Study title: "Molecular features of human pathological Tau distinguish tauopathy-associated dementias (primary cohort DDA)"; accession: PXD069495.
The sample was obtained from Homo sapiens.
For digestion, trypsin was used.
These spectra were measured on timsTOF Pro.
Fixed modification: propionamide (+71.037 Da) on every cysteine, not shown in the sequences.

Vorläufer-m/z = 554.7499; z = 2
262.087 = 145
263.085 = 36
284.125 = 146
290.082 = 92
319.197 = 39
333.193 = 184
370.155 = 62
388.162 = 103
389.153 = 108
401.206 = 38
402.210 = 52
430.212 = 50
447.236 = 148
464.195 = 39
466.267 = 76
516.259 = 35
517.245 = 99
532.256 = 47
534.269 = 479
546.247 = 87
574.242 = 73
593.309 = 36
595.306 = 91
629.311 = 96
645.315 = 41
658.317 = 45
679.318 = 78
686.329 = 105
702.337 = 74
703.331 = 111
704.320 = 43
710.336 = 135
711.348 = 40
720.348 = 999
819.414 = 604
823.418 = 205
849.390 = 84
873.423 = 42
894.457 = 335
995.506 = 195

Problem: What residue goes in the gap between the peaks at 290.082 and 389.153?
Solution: Observed difference: 99.071. Matching residue: valine (V). Residue mass: 99.068.

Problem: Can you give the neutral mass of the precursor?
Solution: Computed: 1107.485 Da. Method: (m/z − 1.00728) × 2.

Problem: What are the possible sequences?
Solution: DCVWSNWK (confidence 99%)

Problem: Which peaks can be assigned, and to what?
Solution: 262.087: a2 | 290.082: b2 | 333.193: y2 | 370.155: internal WSN-H2O | 388.162: internal WSN | 389.153: b3 | 401.206: y6-H2O++ | 430.212: y3-NH3 | 447.236: y3 | 516.259: y4-H2O | 517.245: y4-NH3 | 534.269: y4 | 574.242: internal WSNW | 702.337: y5-H2O | 720.348: y5 | 819.414: y6

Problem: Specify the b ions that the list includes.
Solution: b2 and b3.

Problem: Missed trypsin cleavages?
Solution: Missed sites: 0.